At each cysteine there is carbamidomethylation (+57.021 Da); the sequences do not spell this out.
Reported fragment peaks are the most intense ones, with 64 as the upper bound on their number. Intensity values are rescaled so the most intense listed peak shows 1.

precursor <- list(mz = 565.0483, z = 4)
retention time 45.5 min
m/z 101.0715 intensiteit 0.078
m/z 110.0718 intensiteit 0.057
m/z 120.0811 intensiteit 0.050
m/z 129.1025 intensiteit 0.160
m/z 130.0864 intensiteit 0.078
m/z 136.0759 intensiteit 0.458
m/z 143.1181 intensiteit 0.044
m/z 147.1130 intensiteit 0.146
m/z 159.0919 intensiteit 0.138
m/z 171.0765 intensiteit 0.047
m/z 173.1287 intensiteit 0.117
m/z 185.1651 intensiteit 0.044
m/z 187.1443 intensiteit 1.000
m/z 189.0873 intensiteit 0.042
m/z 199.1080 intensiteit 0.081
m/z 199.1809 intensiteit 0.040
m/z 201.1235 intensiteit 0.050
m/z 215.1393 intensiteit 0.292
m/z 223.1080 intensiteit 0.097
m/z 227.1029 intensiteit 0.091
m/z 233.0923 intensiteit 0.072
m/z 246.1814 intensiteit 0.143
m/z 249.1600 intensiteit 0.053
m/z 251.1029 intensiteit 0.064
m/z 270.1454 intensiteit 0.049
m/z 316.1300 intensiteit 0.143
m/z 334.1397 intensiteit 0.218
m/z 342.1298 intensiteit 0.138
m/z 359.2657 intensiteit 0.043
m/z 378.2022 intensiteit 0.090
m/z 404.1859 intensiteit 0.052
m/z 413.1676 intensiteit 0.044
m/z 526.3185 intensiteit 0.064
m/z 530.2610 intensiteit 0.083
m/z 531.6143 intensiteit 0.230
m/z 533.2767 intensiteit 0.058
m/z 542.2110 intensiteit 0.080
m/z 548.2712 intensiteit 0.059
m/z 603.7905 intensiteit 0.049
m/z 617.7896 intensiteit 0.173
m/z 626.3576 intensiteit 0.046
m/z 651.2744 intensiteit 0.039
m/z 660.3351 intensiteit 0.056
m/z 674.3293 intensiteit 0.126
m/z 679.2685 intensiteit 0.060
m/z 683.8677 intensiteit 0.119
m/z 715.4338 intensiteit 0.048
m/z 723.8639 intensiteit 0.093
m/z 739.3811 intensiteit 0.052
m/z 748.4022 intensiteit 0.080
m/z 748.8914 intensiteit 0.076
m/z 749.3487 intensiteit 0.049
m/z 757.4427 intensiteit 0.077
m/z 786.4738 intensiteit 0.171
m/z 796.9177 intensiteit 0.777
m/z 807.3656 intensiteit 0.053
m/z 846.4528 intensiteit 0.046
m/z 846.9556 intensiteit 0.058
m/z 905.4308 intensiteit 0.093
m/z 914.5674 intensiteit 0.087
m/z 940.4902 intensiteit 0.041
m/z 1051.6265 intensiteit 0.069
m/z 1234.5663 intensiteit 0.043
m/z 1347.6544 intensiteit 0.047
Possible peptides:
  TLYSTVPEDAEHKAENLLVK, probability 99%
Share of listed intensity explained: 72% | Bonds covered: 13 of 19 | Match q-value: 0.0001 | Taxon: Homo sapiens
Fragment ions: a2 187.14 | y14(2+) 796.92 | imm Y 136.08 | b2 215.14 | y14(3+) 531.61 | y7 786.47 | y1-18 129.10 | y1 147.11 | y2 246.18 | int PED 342.13 | y12(2+) 683.87 | int TV-28 173.13 | int YS-28 223.11 | int PE 227.10 | b3 378.20 | y8 914.57 | int PE-28 199.11 | int PEDAE 542.21 | y1-17 130.09 | int YS-18 233.09 | y9 1051.63 | int YS 251.10 | y9(2+) 526.32 | int PEDAEH 679.27 | b5-18 548.27 | y15(2+)+i 846.96 | imm H 110.07 | y13-18(2+) 739.38 | int TV 201.12 | y6 715.43 | int ST-18 171.08 | y15(2+) 846.45 | y11(2+) 626.36 | int PEDA 413.17 | y3 359.27 | int ST 189.09 | y17(2+) 940.49

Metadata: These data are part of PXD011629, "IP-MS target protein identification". Monoclonal antibodies were used to immunoprecipitate their target proteins from cell culture extracts, maize or zebrafish tissue lysates. The specific bands, identified by comparison with a negative antibody control on SDS-PAGE and Western blot, were excised and analysed by LC-MS/MS to identify the antigen. Experimental condition: material: SDS-PAGE gel band of immunoprecipitate; treatment: immunoprecipitation with monoclonal antibody; extract: antibody pull-down, in-gel digest. Cleaved with trypsin. Fragmentation: HCD.